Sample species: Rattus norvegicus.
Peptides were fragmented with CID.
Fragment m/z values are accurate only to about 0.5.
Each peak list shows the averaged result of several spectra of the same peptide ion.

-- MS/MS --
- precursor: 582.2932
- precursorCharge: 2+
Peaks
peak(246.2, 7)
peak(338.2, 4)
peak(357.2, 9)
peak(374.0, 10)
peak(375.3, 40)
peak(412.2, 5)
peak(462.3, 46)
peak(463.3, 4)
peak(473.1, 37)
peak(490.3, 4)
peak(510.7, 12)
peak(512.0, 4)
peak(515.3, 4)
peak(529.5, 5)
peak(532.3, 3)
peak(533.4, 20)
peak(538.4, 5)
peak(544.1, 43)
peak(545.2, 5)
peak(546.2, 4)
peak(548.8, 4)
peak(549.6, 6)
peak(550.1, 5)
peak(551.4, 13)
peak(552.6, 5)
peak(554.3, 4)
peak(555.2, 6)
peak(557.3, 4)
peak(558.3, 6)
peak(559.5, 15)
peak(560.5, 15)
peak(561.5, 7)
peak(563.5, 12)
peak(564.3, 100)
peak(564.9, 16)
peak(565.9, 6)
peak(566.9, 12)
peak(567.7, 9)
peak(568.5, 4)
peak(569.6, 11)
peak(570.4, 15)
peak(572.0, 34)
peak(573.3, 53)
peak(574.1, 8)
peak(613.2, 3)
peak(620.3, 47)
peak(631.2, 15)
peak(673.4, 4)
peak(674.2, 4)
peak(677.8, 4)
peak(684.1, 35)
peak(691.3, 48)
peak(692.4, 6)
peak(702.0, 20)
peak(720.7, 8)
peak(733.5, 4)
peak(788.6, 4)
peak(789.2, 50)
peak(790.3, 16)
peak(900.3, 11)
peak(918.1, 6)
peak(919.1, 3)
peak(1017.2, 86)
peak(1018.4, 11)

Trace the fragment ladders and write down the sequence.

Taking the precursor at m/z 582.2932 with its charge of 2+, we get a neutral mass of 1162.572 Da.

y ladder, read from the C-terminal end, beginning with water plus a proton (19.018):
y2 246.2: +227.2 = possibly A + R, or K/Q + V, or L/I + N
y3 375.3: +129.1 = E
y4 462.3: +87.0 = S
y5 533.4: +71.1 = A
y6 620.3: +86.9 = S
y7 691.3: +71.0 = A
Subtracting the last y ion from MH+: 472.3 = a gap (residues unknown)

b series, N-terminal residue first, counted from a proton (1.007):
b ion 374.0: +373.0 = a gap (residues unknown)
b ion 473.1: +99.1 = V
b ion 544.1: +71.0 = A
b ion 631.2: +87.1 = S
b ion 702.0: +70.8 = A
b ion 789.2: +87.2 = S
b ion 1017.2: +228.0 = possibly D + L/I, or E + V, or M + P, or N + N
How far from the last b ion to MH+ minus water? 128.4 = K/Q

Joining the ladders at b 1017.2 and y 246.2: 98.8 = V

Sequence with mass gaps: [373.0]VASASEV(K/Q).

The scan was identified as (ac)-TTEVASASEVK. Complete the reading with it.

(ac)-TTE weighs 373.149, for the gap of 373.0.
Calculated mass 1162.572 Da; observed 1162.572 Da.

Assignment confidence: 99%
Labelled peaks: 1017.2 b10; 573.3 parent-H2O++; 789.2 b8; 691.3 y7; 620.3 y6; 462.3 y4; 544.1 b5; 375.3 y3; 473.1 b4; 702.0 b7; 533.4 y5; 631.2 b6; 510.7 y10++; 900.3 b9-H2O; 374.0 b3; 357.2 y3-H2O; 246.2 y2; 692.4 y7 13C; 545.2 b5 13C; 515.3 y5-H2O; 673.4 y7-H2O; 463.3 y4 13C; 613.2 b6-H2O